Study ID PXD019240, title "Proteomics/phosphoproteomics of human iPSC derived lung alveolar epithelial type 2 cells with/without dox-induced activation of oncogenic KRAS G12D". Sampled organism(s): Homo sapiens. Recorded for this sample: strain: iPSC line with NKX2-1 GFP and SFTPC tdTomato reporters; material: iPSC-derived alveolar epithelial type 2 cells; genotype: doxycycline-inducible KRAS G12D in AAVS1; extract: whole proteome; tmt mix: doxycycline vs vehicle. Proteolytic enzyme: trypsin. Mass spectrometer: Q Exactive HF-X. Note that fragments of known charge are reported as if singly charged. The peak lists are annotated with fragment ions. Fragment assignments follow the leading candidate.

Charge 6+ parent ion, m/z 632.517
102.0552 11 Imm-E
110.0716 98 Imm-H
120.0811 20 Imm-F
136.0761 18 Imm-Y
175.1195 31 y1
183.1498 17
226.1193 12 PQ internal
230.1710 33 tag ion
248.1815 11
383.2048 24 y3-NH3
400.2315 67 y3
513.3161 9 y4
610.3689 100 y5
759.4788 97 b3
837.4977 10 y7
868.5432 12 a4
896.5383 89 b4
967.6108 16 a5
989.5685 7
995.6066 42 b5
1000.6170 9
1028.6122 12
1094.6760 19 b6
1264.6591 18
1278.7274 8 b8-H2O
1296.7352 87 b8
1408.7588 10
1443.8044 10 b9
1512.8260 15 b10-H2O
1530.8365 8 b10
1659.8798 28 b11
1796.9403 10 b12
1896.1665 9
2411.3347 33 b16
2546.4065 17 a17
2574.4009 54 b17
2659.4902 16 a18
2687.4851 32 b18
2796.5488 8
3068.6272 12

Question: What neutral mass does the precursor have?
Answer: Neutral mass: 3789.058 Da; formula: (m/z − 1.00728) × 6.

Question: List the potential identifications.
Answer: (tmt)-GK(tmt)DHVVSDFSEHGSLK(tmt)YLHENLPIPQR
P(correct): 0.99

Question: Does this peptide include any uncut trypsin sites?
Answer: The enzyme failed to cut after K2 and K16, giving a count of 2.

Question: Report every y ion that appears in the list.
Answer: y1, y3, y4, y5 and y7.

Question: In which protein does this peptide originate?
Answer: Delta-1-pyrroline-5-carboxylate synthase (ALDH18A1, P54886), residues 766 to 792.

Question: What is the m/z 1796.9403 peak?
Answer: m/z 1796.9403 is b12: the first 12 residues (GKDHVVSDFSEH), charge 1+.